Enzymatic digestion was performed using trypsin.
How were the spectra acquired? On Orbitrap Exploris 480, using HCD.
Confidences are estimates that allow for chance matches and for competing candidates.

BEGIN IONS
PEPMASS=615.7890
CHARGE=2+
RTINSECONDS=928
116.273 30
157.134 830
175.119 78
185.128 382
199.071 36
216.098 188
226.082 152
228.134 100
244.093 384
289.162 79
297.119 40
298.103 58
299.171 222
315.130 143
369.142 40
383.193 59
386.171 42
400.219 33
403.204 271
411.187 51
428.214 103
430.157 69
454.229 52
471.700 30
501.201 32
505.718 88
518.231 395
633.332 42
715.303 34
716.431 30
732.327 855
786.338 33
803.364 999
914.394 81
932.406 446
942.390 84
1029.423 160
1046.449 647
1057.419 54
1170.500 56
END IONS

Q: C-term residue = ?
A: R, that is, arginine.

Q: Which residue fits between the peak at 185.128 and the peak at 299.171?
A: The interval measures 114.043 and matches asparagine (N), residue mass 114.043.

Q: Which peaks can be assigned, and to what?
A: 175.119 y1 +R; 289.162 y2 +N; 403.204 y3 +N; 518.231 y4 +D; 732.327 y6 +DV; 803.364 y7 +A; 932.406 y8 +E; 1046.449 y9 +N; 185.128 b2 +AL; 299.171 b3 +N; 428.214 b4 +E; 501.201 y4-NH3; 715.303 y6-NH3; 786.338 y7-NH3; 914.394 y8-H2O; 1029.423 y9-NH3; 411.187 b4-NH3; 157.134 a2; 400.219 a4; 216.098 internal NE-CO; 226.082 internal NE-H2O; 228.134 internal LN; 244.093 internal NE; 297.119 internal NEA-H2O; 315.130 internal NEA; 430.157 internal NEAD

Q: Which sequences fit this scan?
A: ALNEADVDNNR
Certainty: 99%

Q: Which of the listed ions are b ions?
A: b2, b3 and b4.

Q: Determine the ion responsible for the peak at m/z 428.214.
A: m/z 428.214 is labelled b4, which refers to the first 4 residues (ALNE), charge 1+.